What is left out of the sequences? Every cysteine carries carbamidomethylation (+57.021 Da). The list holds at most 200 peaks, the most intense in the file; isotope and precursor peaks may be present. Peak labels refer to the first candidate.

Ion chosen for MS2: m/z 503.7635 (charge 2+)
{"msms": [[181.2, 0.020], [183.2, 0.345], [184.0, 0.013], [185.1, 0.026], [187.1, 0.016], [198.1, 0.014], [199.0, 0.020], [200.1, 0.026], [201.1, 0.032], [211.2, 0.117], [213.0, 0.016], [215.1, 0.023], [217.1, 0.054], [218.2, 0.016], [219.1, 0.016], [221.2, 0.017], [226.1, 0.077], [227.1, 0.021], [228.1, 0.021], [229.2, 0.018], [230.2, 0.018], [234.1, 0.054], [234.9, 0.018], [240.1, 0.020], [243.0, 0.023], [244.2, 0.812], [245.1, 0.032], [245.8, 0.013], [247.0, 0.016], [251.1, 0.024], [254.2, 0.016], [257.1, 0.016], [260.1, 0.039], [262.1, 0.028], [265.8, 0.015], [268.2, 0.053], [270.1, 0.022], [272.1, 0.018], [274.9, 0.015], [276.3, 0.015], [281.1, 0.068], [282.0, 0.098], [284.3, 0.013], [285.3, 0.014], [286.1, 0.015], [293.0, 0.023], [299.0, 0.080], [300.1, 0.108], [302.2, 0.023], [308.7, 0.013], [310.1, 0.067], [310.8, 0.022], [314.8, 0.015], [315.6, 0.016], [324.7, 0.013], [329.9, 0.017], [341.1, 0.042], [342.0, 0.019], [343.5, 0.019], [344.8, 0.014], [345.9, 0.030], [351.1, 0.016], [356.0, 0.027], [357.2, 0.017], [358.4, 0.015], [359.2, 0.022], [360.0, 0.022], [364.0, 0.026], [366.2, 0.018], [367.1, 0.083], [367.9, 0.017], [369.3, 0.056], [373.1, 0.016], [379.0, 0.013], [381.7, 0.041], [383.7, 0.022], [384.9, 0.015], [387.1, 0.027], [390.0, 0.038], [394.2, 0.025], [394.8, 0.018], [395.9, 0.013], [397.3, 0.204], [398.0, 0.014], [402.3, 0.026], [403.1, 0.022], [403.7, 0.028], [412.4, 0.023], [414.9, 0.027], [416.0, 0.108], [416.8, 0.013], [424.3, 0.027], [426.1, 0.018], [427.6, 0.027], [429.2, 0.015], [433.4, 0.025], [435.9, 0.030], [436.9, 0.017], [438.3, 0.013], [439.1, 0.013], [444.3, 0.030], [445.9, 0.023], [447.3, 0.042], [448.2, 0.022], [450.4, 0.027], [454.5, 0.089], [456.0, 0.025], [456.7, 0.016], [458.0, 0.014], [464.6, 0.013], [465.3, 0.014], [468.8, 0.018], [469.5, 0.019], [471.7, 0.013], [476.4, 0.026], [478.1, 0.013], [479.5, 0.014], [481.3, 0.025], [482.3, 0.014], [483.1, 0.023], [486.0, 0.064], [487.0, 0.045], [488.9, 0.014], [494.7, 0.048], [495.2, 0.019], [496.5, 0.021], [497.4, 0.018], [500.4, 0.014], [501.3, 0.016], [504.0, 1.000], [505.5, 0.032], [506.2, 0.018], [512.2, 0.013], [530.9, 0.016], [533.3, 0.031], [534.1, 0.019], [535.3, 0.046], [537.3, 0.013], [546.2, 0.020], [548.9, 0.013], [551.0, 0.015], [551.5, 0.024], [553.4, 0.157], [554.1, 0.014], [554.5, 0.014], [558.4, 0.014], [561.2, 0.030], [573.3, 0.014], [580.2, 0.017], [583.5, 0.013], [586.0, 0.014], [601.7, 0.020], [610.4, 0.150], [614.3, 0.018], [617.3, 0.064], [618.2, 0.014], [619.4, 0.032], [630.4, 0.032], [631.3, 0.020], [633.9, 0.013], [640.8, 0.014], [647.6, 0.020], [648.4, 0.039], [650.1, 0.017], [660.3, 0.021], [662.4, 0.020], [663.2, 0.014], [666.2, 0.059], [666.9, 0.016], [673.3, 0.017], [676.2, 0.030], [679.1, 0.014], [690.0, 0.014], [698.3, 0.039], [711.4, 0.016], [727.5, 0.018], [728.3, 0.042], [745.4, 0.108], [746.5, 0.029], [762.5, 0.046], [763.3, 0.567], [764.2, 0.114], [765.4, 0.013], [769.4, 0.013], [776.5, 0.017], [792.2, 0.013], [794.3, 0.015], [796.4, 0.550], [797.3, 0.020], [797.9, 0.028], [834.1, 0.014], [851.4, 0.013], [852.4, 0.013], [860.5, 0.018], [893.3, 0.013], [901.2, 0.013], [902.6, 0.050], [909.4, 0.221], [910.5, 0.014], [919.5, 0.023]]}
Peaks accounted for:
183.2 → a2
211.2 → b2
244.2 → y2
359.2 → y3
369.3 → a4
397.3 → b4
533.3 → b6-H2O
535.3 → y5-H2O
553.4 → y5
610.4 → y6
630.4 → b7-H2O
648.4 → b7
745.4 → b8-H2O
746.5 → b8-H2O isotope
763.3 → b8
764.2 → b8 isotope
796.4 → y8
797.3 → y8 isotope
860.5 → b9
909.4 → y9
910.5 → y9 isotope
Match: PLGEGPPDPK
Assignment confidence: 0.99
Runners-up: nothing close
Calculated monoisotopic mass: 1005.5131 Da; Protein: Brefeldin A-inhibited guanine nucleotide-exchange protein 2 (Arfgef2, A2A5R2); Protein's organism: Mus musculus; Observed mass: 1005.512 Da; Stretches of unproven order: G3-E4

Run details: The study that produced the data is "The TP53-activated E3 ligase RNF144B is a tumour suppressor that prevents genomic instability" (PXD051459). organism=Mus musculus. The sample: material: oncogene-expressing (E1A, HRas G12V) mouse embryonic fibroblasts; genotype: Rnf144b knockdown (shRNA); medium: DMEM with 10% FBS. Digest: trypsin. Run on Orbitrap Eclipse, fragmented with HCD. Fragment tolerance: 0.5 m/z.